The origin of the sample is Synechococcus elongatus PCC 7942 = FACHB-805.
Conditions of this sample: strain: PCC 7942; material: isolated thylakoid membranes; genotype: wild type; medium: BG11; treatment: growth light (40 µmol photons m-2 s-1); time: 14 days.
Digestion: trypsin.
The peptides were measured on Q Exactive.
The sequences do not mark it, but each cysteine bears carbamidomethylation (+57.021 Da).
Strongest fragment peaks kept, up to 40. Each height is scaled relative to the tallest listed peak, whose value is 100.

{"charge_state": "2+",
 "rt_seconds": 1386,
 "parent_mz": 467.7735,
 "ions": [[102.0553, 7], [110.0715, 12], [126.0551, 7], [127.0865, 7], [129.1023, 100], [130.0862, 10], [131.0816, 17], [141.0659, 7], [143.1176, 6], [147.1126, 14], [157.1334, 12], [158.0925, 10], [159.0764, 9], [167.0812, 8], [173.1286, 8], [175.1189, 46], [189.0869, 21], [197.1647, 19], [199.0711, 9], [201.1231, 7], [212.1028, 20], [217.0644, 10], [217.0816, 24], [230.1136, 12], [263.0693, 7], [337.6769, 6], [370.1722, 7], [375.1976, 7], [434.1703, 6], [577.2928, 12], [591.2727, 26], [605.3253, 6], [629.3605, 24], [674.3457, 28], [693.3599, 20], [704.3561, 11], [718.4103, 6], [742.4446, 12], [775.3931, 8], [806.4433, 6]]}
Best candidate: KIAGSM[Oxidation]AIK (strong)
Modifications: oxidation on M6
Theoretical neutral mass: 933.5317 Da
Bonds covered: 3 of 8
From protein: Elongation factor G (fusA, Q31PV4)
Protein's organism: Synechococcus elongatus
Cleavage: one end was not made by the enzyme
Assignments: 129.10 y1-H2O | 130.09 y1-NH3 | 147.11 y1 | 629.36 y7-CH4SO | 693.36 y7 | 742.44 y8-CH4SO | 806.44 y8